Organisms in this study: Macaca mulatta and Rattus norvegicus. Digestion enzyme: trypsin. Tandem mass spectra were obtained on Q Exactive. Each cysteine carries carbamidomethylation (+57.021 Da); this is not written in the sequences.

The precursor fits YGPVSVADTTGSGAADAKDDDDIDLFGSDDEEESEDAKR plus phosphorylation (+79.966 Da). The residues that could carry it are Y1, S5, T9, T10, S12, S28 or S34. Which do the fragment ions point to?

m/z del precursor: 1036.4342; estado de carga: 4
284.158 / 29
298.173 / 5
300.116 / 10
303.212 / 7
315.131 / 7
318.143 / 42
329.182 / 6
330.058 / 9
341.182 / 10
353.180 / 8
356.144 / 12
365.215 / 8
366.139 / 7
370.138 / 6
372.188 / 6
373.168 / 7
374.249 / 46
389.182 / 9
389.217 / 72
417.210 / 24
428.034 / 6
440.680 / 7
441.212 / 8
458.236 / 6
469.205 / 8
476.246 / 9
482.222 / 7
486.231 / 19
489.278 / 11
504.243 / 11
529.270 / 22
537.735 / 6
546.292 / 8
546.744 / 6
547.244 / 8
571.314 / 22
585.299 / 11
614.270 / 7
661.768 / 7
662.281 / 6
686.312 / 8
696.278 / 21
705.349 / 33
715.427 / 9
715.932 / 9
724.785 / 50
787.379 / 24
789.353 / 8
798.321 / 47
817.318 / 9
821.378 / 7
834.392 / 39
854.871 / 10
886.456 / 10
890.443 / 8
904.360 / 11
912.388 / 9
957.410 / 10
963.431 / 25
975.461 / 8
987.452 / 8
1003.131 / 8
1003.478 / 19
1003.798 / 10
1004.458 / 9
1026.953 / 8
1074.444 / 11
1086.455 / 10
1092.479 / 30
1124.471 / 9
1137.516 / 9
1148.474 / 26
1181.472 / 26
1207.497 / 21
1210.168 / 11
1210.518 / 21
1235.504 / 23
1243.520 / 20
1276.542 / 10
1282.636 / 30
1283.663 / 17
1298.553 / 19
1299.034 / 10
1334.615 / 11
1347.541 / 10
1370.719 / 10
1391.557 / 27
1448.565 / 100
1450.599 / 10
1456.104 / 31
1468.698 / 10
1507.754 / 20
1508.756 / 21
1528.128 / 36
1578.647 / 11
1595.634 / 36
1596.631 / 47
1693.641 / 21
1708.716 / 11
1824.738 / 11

Evidence: y6 at 705.349, y7 at 834.392 and y9 at 1092.479. Fits S28. Does not fit S34. The fragment evidence, b15 at 1334.615, y23^2 at 1347.541 and y14 at 1693.641, agrees with S28 but not with S12. Judged by b15 at 1334.615, y23^2 at 1347.541 and y14 at 1693.641, the fit is to S28 and not to T10. The modification is assigned to S28: YGPVSVADTTGSGAADAKDDDDIDLFGS(+79.97)DDEEESEDAKR.

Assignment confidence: firm
Explained peaks: 1448.565 = y13-H3PO4, 389.217 = a4, 724.785 = y13-H3PO4^2, 798.321 = y14-H3PO4^2, 1596.631 = y14-H3PO4 iso1, 374.249 = y3, 318.143 = b3, 834.392 = y7, 1595.634 = y14-H3PO4, 705.349 = y6, 1092.479 = y9, 284.158 = PVS internal, 1391.557 = y12-H3PO4, 963.431 = y8, 417.210 = b4, 696.278 = y12-H3PO4^2, 1693.641 = y14, 1207.497 = y10, 486.231 = b5-H2O, 1298.553 = y23-H3PO4^2, 1708.716 = y15-H3PO4, 489.278 = y4, 1334.615 = b15, 504.243 = b5, 585.299 = b6-H2O, 1347.541 = y23^2, 341.182 = GPVS internal, 854.871 = y15-H3PO4^2, 476.246 = a5, 912.388 = y16-H3PO4^2, 353.180 = y6^2, 661.768 = y11^2, 373.168 = SVAD internal, 315.131 = GAAD internal, 303.212 = y2, 482.222 = y8^2, 537.735 = y9-H2O^2, 546.744 = y9^2